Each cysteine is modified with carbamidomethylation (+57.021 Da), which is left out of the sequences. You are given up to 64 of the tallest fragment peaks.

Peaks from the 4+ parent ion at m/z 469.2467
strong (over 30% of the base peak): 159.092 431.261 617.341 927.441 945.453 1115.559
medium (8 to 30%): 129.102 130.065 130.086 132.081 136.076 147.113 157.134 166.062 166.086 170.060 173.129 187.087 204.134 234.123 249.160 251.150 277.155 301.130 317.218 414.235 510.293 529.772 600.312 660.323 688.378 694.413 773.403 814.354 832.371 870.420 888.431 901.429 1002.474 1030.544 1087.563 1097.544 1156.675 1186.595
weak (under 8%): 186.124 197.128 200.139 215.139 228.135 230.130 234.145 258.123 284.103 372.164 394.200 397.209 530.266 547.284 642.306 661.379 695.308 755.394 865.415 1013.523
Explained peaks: 147.113 (y1), 204.134 (y2), 317.218 (y3), 431.261 (y4), 617.341 (y5), 688.378 (y6), 251.150 (b2), 394.200 (b7++), 888.431 (b8), 945.453 (b9), 529.772 (b10++), 1115.559 (b11), 1186.595 (b12), 129.102 (y1-H2O), 130.086 (y1-NH3), 186.124 (y2-H2O), 414.235 (y4-NH3), 600.312 (y5-NH3), 870.420 (b8-H2O), 927.441 (b9-H2O), 1097.544 (b11-H2O), 1087.563 (a11), 200.139 (int. NL-CO), 228.135 (int. NL), 230.130 (int. AW-CO), 258.123 (int. AW), 301.130 (int. WN), 372.164 (int. AWN), 159.092 (immonium W)
Rank 1: IHIGHDNTGLGAAWNLGK
P(correct): 0.99
Also possible: none
PTMs: none; Chemical formula: C83H128N26O24; Precursor mass error: -1.0 ppm; Share of listed intensity explained: 66%; Backbone bonds with an ion: 12 of 17; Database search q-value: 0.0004; Precursor neutral mass: 1872.958 Da

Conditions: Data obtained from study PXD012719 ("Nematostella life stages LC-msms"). Source species: Nematostella vectensis. Digestion: trypsin. Instrument for these spectra: Q Exactive. Charge deconvolution was applied to those fragments whose charge was readable.